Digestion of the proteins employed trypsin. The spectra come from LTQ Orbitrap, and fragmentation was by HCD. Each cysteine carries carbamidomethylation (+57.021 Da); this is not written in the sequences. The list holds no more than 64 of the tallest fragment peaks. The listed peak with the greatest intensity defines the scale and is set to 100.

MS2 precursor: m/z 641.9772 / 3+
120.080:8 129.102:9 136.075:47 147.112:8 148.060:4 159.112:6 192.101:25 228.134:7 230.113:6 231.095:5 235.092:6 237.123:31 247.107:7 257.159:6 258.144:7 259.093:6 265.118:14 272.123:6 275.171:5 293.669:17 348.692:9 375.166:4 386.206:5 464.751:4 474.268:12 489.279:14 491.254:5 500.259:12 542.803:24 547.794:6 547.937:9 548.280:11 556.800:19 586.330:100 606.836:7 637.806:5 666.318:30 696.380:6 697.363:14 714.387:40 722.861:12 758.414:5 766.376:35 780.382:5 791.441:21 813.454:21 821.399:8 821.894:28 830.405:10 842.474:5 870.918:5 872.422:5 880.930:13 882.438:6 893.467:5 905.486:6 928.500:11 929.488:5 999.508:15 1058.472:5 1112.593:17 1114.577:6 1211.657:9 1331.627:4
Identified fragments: y1 +K (147.112), y2 +Q (275.171), y4 +AQ (474.268), y7 +GFI (791.441), y8 +H (928.500), y8(2+) (464.751), y9 +W (1114.577), y10(2+) +C (637.806), y11 +G (1331.627), y11(2+) (666.318), y12(2+) +L (722.861), y13(2+) +S (766.376), y14(2+) +Q (830.405), y15(2+) +T (880.930), b2 +YT (265.118), y1-18 (129.102), y2-18 (257.159), y2-17 (258.144), y3-17 (386.206), y14-18(2+) (821.399), y14-17(2+) (821.894), y15-17(2+) (872.422), b2-18 (247.107), b3-18 (375.166), a2 (237.123), internal TQ (230.113), imm. F (120.080), imm. Y (136.075)
Hits:
  YTQSLGCWHGFIAQQK (prob. 0.99)
Mods: only the fixed ones | Formula: C87H126N24O24S | Calculated mass: 1922.9098 Da | Error: +0.0 ppm | Explained intensity: 43% | Bond coverage: 12 of 15 | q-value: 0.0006 | Measured neutral mass: 1922.910 Da | Cleavage: one end was not made by the enzyme | Order not shown by the fragments: G10-I12, A13-Q14